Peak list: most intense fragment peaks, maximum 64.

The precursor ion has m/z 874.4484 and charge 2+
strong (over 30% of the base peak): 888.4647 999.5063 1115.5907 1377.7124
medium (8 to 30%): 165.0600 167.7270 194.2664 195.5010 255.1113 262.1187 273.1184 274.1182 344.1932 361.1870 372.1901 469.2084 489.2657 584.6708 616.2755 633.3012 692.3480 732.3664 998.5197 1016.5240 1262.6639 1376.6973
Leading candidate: GTNVNFVQPVSEDTIK, 90%
Elemental formula: C76H122N20O27
Calculated monoisotopic mass: 1746.8788 Da
Matched intensity: 87%
Protein match: Diaminopimelate epimerase (dapF, O67693)
Stretches of unproven order: G1-N3, P9-V10, S11-K16
Marked peaks: 888.4647 is y8, 1115.5907 is y10, 999.5063 is y9-NH3, 1377.7124 is y12 iso1, 692.3480 is y6, 1376.6973 is y12, 273.1184 is b3, 616.2755 is b6-NH3, 1016.5240 is y9, 1262.6639 is y11, 633.3012 is b6, 469.2084 is b5-NH3, 255.1113 is b3-H2O, 998.5197 is y9-H2O, 732.3664 is b7, 344.1932 is a4, 372.1901 is b4, 361.1870 is int(VNF), 262.1187 is int(NF)

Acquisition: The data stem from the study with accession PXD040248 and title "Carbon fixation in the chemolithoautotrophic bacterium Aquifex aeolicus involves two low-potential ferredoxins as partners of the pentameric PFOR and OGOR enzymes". Derived from Aquifex aeolicus. Protease used: trypsin. Acquisition details: instrument Q Exactive, fragmentation HCD.